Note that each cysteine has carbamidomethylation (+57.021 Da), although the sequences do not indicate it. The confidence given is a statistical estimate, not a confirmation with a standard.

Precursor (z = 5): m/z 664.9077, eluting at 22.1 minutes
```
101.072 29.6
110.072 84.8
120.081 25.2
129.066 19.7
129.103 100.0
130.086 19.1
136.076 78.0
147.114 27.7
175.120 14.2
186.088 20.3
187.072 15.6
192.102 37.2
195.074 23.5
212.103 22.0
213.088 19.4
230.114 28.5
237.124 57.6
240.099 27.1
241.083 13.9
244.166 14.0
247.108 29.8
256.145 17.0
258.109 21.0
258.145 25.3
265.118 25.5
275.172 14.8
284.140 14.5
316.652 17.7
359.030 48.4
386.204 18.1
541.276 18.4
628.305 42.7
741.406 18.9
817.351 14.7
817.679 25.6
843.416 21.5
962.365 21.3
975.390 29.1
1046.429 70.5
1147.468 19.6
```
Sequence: QEPWHGENAKGESGQSTN(deam)REQDLLSHEQK
Estimated confidence: 25%
Other possibilities: QEPWHGENAKGESGQSTNREQ(deam)DLLSHEQK, 20%; QEPWHGEN(deam)AKGESGQSTNREQDLLSHEQK, 10%
Same sequence; the site is what is uncertain.
Observed mass: 3319.502 Da
Fragment matches for the first candidate: [(129.103, "y1-H2O"), (110.072, "immonium H"), (628.305, "y5"), (101.072, "a1"), (230.114, "a2"), (147.114, "y1"), (240.099, "b2-H2O"), (258.145, "y2-NH3"), (843.416, "y14++"), (258.109, "b2"), (130.086, "y1-NH3"), (541.276, "y4"), (386.204, "y3-H2O"), (275.172, "y2"), (241.083, "b2-NH3")]

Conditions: Taxon: Homo sapiens. Sample conditions: material: ejaculated spermatozoa. Proteins were proteolysed with trypsin. Acquired with HCD fragmentation.